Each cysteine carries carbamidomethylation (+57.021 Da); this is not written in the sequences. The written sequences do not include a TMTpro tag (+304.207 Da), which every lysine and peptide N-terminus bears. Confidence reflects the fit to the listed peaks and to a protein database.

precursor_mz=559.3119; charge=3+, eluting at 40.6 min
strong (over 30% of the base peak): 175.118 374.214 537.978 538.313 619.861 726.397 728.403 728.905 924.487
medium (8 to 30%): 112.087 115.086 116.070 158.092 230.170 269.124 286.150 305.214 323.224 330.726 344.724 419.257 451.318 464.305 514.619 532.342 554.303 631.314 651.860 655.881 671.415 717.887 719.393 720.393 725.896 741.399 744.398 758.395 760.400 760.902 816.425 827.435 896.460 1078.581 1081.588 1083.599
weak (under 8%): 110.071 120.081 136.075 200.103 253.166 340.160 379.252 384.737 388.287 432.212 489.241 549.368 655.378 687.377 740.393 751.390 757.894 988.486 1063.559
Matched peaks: y1 at 175.118; y3 at 374.214; y4 at 489.241; y6 at 631.314; y7 at 744.398; y9 at 988.486; b1 at 419.257; b2 at 532.342; b3²⁺ at 344.724; b9²⁺ at 651.860; b10²⁺ at 687.377; y1-NH3 at 158.092; y2-NH3 at 286.150; y8-CH4SO at 827.435; y9-CH4SO at 924.487; b3-NH3 at 671.415; b4-NH3²⁺ at 384.737; precursor-CH4SO³⁺ at 537.978; imm(R-NH3) at 112.087; cleaved tag at 305.214; precursor-CH4SO³⁺ isotope at 538.313
Putative peptide: NLRPM(+15.99)LAADAQR
Match confidence: almost certain, 99%
Calculated monoisotopic mass: 1674.9160 Da
Error: -1.3 ppm
Bonds covered: 9 of 11
Order taken from the database: P4-M5

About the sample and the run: The specimen is from Homo sapiens. The digest was prepared with trypsin. Data were collected with HCD fragmentation on Orbitrap Exploris 480.